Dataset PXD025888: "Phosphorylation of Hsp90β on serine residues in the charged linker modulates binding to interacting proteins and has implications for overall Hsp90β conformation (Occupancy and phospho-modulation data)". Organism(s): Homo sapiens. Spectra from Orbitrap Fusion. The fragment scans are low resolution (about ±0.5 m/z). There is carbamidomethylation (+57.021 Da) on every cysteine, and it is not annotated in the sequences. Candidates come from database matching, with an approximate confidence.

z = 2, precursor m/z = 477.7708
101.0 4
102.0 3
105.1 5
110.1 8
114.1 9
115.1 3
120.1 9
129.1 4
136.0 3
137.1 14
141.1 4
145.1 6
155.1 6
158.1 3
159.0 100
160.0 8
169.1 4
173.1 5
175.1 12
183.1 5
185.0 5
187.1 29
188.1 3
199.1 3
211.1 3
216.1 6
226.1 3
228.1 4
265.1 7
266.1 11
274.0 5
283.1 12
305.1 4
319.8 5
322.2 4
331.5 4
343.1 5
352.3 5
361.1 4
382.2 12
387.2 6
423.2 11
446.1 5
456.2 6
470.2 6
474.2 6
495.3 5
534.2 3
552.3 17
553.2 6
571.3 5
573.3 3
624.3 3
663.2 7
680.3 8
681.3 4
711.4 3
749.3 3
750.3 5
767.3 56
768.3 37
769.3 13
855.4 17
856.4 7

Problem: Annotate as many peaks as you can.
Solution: 137.1: y(1)-H2O | 155.1: y(1) | 159.0: a(2) | 169.1: b(2)-H2O | 187.1: b(2) | 216.1: a(3) | 226.1: b(3)-H2O | 265.1: y(2)-H2O | 266.1: y(2)-NH3 | 283.1: y(2) | 382.2: y(3) | 495.3: y(4) | 573.3: b(6) | 624.3: y(5) | 711.4: y(6) | 855.4: y(8) | 856.4: y(8) 13C

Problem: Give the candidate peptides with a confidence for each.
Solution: VSGSELVQK(+8)
Match probability: 0.99
Close rivals: none close